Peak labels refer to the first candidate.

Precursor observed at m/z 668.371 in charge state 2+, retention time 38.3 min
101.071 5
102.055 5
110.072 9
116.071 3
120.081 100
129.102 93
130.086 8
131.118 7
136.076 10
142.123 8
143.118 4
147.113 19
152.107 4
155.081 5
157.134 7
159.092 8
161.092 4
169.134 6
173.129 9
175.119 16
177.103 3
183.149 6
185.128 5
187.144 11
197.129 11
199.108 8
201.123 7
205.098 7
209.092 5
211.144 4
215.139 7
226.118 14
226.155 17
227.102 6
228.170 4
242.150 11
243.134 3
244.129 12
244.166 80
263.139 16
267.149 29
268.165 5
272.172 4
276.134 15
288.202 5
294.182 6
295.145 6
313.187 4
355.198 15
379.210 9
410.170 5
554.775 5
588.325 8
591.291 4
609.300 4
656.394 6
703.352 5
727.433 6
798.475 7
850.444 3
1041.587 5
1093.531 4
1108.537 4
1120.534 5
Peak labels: 147.113 y_1 +K, 244.166 y_2 +P, 656.394 y_6, 727.433 y_7 +A, 798.475 y_8 +A, 1041.587 y_10 +DK, 295.145 b_2 +FF, 410.170 b_3 +D, 609.300 b_5 +KA, 850.444 b_8 +AGL, 129.102 y_1-H2O, 130.086 y_1-NH3, 226.155 y_2-H2O, 355.198 y_3-H2O, 591.291 b_5-H2O, 267.149 a_2, 199.108 internal-EP-CO, 209.092 internal-EP-H2O, 215.139 internal-LE-CO, 227.102 internal-EP, 242.150 internal-AGL, 243.134 internal-LE, 244.129 internal-DK, 313.187 internal-AAGL, 102.055 E immonium, 120.081 F immonium
Peptide matches: {"FFDKAAGLLEPK": "99%"}
PTMs: none
Elemental formula: C64H98N14O17
Backbone bonds with an ion: 8 of 11

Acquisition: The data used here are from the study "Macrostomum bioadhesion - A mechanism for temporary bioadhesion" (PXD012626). The sample was sourced from Macrostomum lignano. Conditions of this sample: strain: DV1. Digestion was done with trypsin. Peptides were fragmented with HCD and the spectra were recorded on Q Exactive.